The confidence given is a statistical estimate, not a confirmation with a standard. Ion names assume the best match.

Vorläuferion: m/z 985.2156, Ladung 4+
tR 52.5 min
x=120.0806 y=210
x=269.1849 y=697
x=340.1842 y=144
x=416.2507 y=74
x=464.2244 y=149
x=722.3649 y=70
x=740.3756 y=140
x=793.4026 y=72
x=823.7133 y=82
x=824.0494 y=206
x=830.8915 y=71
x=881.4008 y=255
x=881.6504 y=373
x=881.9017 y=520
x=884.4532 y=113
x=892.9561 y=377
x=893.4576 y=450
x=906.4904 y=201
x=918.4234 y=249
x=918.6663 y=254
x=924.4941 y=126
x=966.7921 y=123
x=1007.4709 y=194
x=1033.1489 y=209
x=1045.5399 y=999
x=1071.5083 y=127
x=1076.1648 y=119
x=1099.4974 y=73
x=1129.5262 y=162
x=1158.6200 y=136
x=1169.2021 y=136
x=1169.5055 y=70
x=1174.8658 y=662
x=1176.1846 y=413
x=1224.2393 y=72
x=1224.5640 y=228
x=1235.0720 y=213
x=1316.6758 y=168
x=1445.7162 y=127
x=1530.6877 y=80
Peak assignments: 120.0806: F immonium; 269.1849: b(2); 416.2507: b(3); 464.2244: y(4); 823.7133: y(22)^3; 824.0494: y(22)^3 M+1; 830.8915: y(15)^2; 881.4008: y(32)^4; 881.6504: y(32)^4 M+1; 881.9017: y(32)^4 M+2; 1007.4709: y(18)^2; 1071.5083: y(19)^2; 1099.4974: y(30)^3; 1174.8658: y(32)^3; 1224.5640: b(11)-H2O; 1235.0720: y(22)^2
Plausible peptides:
1. (ac)-LLFPEAEAEAENLPDDKPQQPTRPQEQSTGDTMGR, 0.60
Precursor neutral mass: 3936.833 Da

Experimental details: The specimen is from Homo sapiens. The protease here was trypsin. The fragments were produced by HCD.